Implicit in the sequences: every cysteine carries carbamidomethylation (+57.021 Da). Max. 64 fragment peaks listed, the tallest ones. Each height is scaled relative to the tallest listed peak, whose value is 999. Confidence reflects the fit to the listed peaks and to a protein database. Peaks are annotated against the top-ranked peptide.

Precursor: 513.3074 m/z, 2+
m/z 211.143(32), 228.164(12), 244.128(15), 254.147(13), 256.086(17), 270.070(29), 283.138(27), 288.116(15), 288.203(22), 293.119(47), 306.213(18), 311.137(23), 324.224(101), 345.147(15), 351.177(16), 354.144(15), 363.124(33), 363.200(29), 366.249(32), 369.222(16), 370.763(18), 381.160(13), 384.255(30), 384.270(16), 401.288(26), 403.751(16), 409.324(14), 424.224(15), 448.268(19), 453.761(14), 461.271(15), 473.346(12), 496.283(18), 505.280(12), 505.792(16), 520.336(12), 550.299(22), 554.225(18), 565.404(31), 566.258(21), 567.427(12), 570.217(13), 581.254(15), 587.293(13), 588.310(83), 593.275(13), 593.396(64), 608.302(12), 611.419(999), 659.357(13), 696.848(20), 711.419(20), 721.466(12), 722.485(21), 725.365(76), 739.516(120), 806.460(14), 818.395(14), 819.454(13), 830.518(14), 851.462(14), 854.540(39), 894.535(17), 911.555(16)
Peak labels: [(211.14, "int(PI)"), (244.13, "int(DK)"), (270.07, "b3-NH3"), (288.20, "y2"), (306.21, "y5++"), (324.22, "int(PIL)"), (384.26, "y3-NH3"), (401.29, "y3"), (608.30, "b6-NH3"), (611.42, "y5"), (722.49, "y6-NH3"), (739.52, "y6"), (854.54, "y7"), (894.54, "y8-NH3"), (911.56, "y8")]
Possible sequences:
#1 NGDKPILLR, very strong, 99%
Modified residues: none | Elemental formula: C45H80N14O13 | Precursor error: -2.6 ppm | Intensity explained: 59% | Bonds covered: 6 of 8 | Protein: Complement C3-like (LOC113097363, A0A6P6PBH0) | Protein positions: 941-949 | Neutral mass: 1024.600 Da | Residues the ladder does not order: P5-I6, L8-R9

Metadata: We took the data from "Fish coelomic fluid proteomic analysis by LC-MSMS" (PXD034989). Protein digestion was performed with trypsin. Measurements were performed with timsTOF Pro as the instrument.